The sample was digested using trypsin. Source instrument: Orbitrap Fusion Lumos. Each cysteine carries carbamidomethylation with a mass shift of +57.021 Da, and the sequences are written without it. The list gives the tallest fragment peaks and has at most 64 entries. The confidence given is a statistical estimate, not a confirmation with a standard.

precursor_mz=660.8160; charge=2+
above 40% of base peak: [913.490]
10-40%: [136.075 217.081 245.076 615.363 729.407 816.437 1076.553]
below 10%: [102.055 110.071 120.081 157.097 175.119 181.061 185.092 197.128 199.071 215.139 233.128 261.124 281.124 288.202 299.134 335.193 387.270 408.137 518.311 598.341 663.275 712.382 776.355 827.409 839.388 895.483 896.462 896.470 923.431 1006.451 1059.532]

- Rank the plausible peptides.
  DEYPSNPMVLR [near certain]

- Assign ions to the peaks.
  102.055	immonium E
136.075	immonium Y
157.097	internal PS-CO
175.119	y1
185.092	internal PS
217.081	a2
233.128	internal YP-CO
245.076	b2
261.124	internal YP
281.124	internal PSN-H2O
288.202	y2
299.134	internal PSN
387.270	y3
408.137	b3
518.311	y4
598.341	y5-NH3
615.363	y5
712.382	y6-NH3
729.407	y6
816.437	y7
895.483	y8-H2O
896.470	y8-NH3
913.490	y8
1059.532	y9-NH3
1076.553	y9

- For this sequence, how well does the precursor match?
  The expected m/z is 660.8163, making the error -0.4 ppm.

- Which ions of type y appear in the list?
  y1, y2, y3, y4, y5, y6, y7, y8 and y9.

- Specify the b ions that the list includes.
  b2 and b3.